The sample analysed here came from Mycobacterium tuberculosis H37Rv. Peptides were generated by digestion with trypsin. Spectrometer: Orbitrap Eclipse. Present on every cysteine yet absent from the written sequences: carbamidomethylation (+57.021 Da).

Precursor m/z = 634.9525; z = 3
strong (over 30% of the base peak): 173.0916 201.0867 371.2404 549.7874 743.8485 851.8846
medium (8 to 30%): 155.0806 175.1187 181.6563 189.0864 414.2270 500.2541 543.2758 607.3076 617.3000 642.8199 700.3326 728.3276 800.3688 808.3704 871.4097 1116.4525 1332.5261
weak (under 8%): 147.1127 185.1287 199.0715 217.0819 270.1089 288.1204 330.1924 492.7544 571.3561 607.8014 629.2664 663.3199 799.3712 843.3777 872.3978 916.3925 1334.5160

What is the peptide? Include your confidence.
AESESDADVGDRANDPVR
P(correct): 99%
Lower-ranked matches: nothing close

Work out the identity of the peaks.
851.88 [y16 2+]; 371.24 [y3]; 743.85 [y14 2+]; 173.09 [a2]; 201.09 [b2]; 549.79 [y10 2+]; 808.37 [y15 2+]; 642.82 [y12 2+]; 700.33 [y13 2+]; 175.12 [y1]; 607.31 [y11 2+]; 189.09 [int. ES-CO]; 414.23 [y7 2+]; 500.25 [y9 2+]; 843.38 [y16-NH3 2+]; 217.08 [int. ES]; 270.11 [b3-H2O]; 799.37 [y15-H2O 2+]; 199.07 [int. ES-H2O]; 288.12 [b3]

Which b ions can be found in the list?
b2 and b3.

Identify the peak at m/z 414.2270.
m/z: 414.2270 | Ion: y7 2+ | Description: the last 7 residues (RANDPVR), charge 2+

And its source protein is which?
NAD-specific glutamate dehydrogenase (gdh, O53203), residues 1115 to 1132.